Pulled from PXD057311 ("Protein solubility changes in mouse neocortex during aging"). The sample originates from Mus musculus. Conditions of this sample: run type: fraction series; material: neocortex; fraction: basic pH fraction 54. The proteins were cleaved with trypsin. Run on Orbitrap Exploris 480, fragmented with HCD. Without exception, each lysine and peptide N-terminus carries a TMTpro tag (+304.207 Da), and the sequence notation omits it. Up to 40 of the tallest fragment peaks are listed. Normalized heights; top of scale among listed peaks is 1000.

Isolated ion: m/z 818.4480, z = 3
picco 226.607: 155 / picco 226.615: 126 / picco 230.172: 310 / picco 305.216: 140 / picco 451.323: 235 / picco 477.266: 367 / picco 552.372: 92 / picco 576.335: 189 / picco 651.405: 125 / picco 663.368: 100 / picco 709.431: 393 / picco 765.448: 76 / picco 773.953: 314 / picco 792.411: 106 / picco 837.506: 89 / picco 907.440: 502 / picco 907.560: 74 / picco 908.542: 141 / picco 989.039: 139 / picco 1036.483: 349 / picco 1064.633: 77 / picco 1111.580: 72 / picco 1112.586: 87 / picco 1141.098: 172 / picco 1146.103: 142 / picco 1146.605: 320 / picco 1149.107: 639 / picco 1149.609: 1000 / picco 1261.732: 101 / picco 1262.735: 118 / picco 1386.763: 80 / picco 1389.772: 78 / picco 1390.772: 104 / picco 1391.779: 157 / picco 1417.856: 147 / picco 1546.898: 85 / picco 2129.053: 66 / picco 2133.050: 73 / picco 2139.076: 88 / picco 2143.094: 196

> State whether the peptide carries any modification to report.
None.

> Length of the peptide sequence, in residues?
Peptide length = 17 residues.

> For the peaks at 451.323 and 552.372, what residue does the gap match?
The observed gap, 101.049, agrees with the residue mass of threonine (T), 101.048.

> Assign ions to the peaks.
tag ion	305.216
y(1)	451.323
b(2)	477.266
y(2)	552.372
b(3)	576.335
b(4)	663.368
y(10)^2+	709.431
y(11)^2+	773.953
b(5)	792.411
b(6)	907.440
y(5)	907.560
y(15)^2+	989.039
b(7)	1036.483
y(10)	1417.856
y(11)	1546.898

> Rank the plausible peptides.
GDVSEDEPSLGRLNQTK (confidence 99%)